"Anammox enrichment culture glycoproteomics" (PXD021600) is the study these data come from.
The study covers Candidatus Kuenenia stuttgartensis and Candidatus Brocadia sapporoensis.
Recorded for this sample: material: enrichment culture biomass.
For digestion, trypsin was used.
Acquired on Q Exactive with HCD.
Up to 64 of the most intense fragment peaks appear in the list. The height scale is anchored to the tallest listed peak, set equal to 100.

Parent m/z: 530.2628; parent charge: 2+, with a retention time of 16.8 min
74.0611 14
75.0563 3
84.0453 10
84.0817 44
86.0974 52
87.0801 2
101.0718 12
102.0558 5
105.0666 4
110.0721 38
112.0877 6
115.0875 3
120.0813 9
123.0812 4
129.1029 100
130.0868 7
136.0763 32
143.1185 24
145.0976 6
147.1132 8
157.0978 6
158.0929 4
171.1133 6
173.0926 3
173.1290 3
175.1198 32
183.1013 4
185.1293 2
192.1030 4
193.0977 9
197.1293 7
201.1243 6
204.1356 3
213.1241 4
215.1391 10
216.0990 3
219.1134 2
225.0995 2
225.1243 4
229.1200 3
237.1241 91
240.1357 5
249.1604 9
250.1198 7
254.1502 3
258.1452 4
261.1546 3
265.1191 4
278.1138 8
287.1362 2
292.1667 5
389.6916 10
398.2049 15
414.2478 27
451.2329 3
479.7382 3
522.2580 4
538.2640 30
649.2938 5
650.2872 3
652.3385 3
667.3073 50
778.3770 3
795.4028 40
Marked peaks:
- y1, 175.1198
- y3, 451.2329
- y4, 538.2640
- y5, 667.3073
- y6, 795.4028
- y6^2, 398.2049
- y7^2, 479.7382
- b2, 265.1191
- b4, 522.2580
- y1-NH3, 158.0929
- y2-NH3, 287.1362
- y5-H2O, 649.2938
- y5-NH3, 650.2872
- y6-NH3, 778.3770
- y6-NH3^2, 389.6916
- a1, 74.0611
- a2, 237.1241
- int KE-H2O, 240.1357
- int KE, 258.1452
- int YK, 292.1667
- imm. E-H2O, 84.0453
- imm. K-NH3, 84.0817
- imm. E, 102.0558
- imm. R-NH3, 112.0877
- imm. F, 120.0813
- imm. Y, 136.0763
Peptide: TYKESFER, probability 99%
Elemental formula: C47H70N12O16
Matched intensity: 52%
Backbone bonds with an ion: 6 of 7
Observed mass: 1058.511 Da